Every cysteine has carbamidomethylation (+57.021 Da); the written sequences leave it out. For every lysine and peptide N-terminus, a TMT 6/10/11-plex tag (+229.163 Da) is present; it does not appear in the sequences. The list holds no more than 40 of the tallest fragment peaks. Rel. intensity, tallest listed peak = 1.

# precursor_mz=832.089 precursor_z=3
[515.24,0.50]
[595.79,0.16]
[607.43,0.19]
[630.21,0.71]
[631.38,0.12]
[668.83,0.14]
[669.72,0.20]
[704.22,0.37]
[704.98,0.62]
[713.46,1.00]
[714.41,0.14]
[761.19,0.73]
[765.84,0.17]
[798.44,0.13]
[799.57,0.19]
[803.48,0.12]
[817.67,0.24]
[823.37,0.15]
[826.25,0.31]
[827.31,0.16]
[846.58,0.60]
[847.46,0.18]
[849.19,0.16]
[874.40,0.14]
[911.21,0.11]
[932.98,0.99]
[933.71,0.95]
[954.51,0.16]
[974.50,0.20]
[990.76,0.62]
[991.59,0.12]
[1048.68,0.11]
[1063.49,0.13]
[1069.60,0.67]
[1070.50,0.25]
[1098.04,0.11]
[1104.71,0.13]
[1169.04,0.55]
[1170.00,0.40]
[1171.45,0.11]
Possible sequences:
1. AVDDGYNVQPDTVAPIWNLR, carrying a sodium ion in place of a proton (+21.982 Da) at an undetermined site - 0.35
Observed mass: 2493.245 Da
Marked peaks:
y6+: 798.44
y9+: 1069.60
y13++: 765.84
y14++: 823.37
y16++: 932.98
y17++: 990.76
b3+: 515.24
b4+: 630.21
b8+: 1063.49
b11++: 713.46
b14++: 849.19
b11-H2O++: 704.22
precursor-H2O+++: 826.25
b4+ iso1: 631.38
y9+ iso1: 1070.50

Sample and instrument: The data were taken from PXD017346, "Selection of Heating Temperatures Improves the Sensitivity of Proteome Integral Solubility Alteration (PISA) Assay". Organism of origin: Homo sapiens. Sample details: material: cell line lysate. The peptides result from digestion with trypsin. MS/MS on Orbitrap Fusion, fragmentation by CID. Fragment tolerance: 0.5 m/z.